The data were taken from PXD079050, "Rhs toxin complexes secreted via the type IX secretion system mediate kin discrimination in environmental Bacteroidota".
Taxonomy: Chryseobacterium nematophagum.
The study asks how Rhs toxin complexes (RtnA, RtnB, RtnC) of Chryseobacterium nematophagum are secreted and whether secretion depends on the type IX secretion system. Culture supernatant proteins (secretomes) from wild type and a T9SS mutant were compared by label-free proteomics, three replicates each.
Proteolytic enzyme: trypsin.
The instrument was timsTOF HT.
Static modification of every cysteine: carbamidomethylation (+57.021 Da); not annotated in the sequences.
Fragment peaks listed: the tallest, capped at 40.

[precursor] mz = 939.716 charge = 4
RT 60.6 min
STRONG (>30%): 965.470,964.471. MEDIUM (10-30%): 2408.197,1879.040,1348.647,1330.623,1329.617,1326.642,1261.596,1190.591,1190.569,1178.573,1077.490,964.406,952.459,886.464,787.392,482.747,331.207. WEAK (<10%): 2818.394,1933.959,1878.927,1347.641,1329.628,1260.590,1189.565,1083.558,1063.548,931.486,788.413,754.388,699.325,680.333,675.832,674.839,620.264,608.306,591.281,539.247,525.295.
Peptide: NGTFEASEQILASPTSTATPVTNLFDVPSTAYNGVR
Assignment confidence: fairly confident
Lower-ranked matches: none
Modified residues: none
Calculated mass: 3754.8326 Da
Backbone bonds with an ion: 11 of 35
Residues whose order the peaks leave open: N1-A6, S7-Q9, P14-F25, P28-A31, Y32-N33, G34-R36
Peak labels:
- 331.207: y3
- 482.747: y9(2+)
- 591.281: y5-NH3
- 608.306: y5
- 620.264: b6
- 964.406: b9
- 964.471: y9
- 965.470: y9 13C
- 1063.548: y10
- 1077.490: b10
- 1178.573: y11
- 1190.569: b11
- 1261.596: b12
- 1330.623: b13-H2O
- 1348.647: b13
- 1933.959: y18-NH3
- 2408.197: y23